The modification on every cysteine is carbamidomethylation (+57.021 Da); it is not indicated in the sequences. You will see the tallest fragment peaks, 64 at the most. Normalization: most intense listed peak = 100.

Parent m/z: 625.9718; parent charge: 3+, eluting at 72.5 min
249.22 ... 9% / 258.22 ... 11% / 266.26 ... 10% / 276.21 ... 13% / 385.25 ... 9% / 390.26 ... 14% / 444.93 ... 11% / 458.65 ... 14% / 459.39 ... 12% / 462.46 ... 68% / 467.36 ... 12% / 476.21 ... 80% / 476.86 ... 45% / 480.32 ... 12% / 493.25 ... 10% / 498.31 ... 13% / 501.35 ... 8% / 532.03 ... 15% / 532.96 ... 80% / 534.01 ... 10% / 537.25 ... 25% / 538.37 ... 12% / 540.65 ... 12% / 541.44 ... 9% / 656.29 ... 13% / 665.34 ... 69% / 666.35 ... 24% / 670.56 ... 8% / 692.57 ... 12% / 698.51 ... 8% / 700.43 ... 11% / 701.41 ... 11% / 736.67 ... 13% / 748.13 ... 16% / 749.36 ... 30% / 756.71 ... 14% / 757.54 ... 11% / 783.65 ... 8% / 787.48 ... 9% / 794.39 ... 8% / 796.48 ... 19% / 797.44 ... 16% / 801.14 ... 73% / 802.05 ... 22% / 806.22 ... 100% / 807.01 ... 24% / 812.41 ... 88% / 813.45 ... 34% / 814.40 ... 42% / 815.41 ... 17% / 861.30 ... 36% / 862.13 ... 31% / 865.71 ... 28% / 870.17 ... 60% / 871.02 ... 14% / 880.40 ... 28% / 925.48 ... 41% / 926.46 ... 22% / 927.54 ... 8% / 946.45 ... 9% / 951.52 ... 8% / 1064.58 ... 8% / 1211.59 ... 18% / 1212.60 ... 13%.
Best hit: HQVQYTGHLFPYEEK, probability 0.99
Molecular formula: C87H122N22O25
Monoisotopic mass: 1874.8951 Da
Matched intensity: 60%
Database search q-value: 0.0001
Protein: Cys-tRNA(Pro)/Cys-tRNA(Cys) deacylase (B9G79_05015, A0A1Z3N684)
Position in protein: 19-33
Protein's organism: Bdellovibrio bacteriovorus
Measured neutral mass: 1874.894 Da
Residues the ladder does not order: T6-G7, P11-Y12
Marked peaks:
- 276.21: y2
- 665.34: y5
- 812.41: y6
- 925.48: y7
- 532.03: y8++
- 692.57: y11++
- 756.71: y12++
- 806.22: y13++
- 870.17: y14++
- 266.26: b2
- 493.25: b4
- 656.29: b5
- 814.40: b7
- 951.52: b8
- 476.21: b8++
- 1064.58: b9
- 532.96: b9++
- 1211.59: b10
- 736.67: b12++
- 801.14: b13++
- 865.71: b14++
- 794.39: y6-H2O
- 467.36: b8-H2O++
- 666.35: y5 isotope
- 813.45: y6 isotope
- 815.41: b7 isotope
- 926.46: y7 isotope
- 1212.60: b10 isotope

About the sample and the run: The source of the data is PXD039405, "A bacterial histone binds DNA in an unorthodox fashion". The sample: organism: Bdellovibrio bacteriovorus; material: cells; extract: sucrose gradient top fraction (soluble cytosolic proteins); method: LTQ Orbitrap Velos, CID, 120 min stepped gradient. The proteins were cleaved with trypsin. Note that fragmentation was by CID. Fragments were measured at unit resolution, so match them within 0.5 m/z.